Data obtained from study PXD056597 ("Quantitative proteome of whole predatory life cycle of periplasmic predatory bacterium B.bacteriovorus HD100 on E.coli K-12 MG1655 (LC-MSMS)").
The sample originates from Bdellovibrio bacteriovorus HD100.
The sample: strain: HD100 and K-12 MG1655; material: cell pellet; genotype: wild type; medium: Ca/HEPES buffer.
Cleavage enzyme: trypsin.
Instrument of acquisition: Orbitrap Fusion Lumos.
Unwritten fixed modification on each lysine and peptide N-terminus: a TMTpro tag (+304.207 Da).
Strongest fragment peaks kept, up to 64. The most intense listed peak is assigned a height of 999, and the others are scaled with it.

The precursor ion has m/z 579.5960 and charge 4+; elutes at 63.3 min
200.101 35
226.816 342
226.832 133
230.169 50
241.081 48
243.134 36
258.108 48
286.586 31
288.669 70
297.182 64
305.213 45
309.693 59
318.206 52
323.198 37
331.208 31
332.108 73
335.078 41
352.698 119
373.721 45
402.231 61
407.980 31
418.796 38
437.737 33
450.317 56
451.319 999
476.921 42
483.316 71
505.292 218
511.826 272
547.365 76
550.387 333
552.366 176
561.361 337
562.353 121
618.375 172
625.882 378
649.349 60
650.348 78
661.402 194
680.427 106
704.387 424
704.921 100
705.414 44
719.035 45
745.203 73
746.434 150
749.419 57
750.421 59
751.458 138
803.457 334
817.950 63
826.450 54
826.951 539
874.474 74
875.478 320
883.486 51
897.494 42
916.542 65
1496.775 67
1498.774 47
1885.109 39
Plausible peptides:
- VKEGVEASEDLVK	very high, 99%
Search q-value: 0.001
Source protein: DUF883 domain-containing protein (Bd1524, Q6MMU9)
Species: Bdellovibrio bacteriovorus
Neutral mass: 2314.355 Da
Peak annotations: 451.319 -> y1 | 550.387 -> y2 | 418.796 -> b2++ | 483.316 -> b3++ | 511.826 -> b4++ | 561.361 -> b5++ | 625.882 -> b6++ | 661.402 -> b7++ | 704.921 -> b8++ | 826.951 -> b10++ | 883.486 -> b11++ | 817.950 -> b10-H2O++ | 332.108 -> SED internal | 562.353 -> KE internal | 305.213 -> cleaved tag